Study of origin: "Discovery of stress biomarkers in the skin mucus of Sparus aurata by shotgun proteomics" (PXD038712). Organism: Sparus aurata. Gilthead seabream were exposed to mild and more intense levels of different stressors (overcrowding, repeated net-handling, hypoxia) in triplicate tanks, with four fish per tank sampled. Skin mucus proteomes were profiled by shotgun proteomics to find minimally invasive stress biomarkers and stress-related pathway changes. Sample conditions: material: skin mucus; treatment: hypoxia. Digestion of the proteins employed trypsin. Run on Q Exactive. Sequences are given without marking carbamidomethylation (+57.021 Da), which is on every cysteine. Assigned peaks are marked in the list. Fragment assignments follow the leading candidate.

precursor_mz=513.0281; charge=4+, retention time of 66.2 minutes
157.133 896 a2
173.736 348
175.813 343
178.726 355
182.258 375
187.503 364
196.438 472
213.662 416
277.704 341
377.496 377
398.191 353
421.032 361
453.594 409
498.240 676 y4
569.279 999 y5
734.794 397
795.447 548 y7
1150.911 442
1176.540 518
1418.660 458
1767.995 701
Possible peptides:
1. AITGFQTHTTPVLLAHGER (possible)